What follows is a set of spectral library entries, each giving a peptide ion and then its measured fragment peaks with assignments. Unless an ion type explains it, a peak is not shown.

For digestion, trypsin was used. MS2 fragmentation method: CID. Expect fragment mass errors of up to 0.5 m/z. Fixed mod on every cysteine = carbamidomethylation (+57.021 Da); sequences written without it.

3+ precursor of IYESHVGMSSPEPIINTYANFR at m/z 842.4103
```
'604.91': 100 y10^2
'820.98': 66 b15^2
'885.27': 43 y7
'717.99': 43 y12^2
'764.50': 42 b14^2
'917.28': 36 b8
'1317.37': 28 b12
'998.35': 26 y8
'1318.36': 24 b12 iso1
'670.30': 24 y5
'507.22': 22 y4
'878.02': 22 b16^2
'981.34': 21 y8-NH3
'1208.45': 19 y10
'928.49': 19 b17^2
'804.96': 16 y14^2
'999.43': 16 y8 iso1
'761.37': 15 y13^2
'729.11': 14 b6
```
Probability: 99%

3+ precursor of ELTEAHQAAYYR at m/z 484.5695
```
'467.25': 100 b9-H2O^2
'490.32': 86 y8^2
'476.09': 80 b9^2
'403.98': 71 y10^3
'455.04': 65 y7^2
'431.86': 64 b8-H2O^2
'605.58': 44 y10^2
'554.72': 42 y9^2
'501.21': 32 y3
'326.14': 29 b3-H2O
'572.25': 27 y4
'215.07': 19 a2
'502.08': 14 y3 iso1
'243.22': 9 b2
```
Probability: 99%